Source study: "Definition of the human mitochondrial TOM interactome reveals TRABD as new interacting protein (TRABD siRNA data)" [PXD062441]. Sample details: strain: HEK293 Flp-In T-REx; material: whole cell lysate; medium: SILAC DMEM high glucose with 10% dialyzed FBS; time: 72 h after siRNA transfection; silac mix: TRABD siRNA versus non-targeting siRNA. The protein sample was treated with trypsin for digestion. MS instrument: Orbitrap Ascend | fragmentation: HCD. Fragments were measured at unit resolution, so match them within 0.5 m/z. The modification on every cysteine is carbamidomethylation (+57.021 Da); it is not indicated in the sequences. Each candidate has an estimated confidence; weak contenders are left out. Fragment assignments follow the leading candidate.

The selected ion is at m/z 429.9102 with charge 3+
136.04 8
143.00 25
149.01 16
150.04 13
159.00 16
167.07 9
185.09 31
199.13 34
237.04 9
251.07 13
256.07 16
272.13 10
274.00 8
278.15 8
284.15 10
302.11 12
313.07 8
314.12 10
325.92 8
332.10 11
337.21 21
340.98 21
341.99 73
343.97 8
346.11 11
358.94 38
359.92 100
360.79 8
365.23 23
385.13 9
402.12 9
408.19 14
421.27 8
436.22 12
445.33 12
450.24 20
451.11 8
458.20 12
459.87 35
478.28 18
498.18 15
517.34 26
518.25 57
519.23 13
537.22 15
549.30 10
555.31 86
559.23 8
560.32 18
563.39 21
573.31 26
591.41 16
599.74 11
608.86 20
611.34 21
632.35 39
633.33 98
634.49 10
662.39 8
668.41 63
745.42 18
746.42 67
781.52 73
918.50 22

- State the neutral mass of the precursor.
  That works out to 1286.709 Da: (m/z − 1.00728) × 3.

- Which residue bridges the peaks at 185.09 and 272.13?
  Difference 87.04, in line with serine (S) (residue mass 87.03).

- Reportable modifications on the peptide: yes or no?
  Yes. Present: a heavy SILAC label on R12.

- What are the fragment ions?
  185.09 y1; 272.13 y2; 458.20 y3; 555.31 y4; 278.15 y4(2+); 668.41 y5; 781.52 y6; 918.50 y7; 459.87 y7(2+); 573.31 y10(2+); 608.86 y11(2+); 143.00 b2; 167.07 y1-H2O; 159.00 imm W

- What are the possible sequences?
  AAGGLHLLPWSR[+10.0083], probability 99%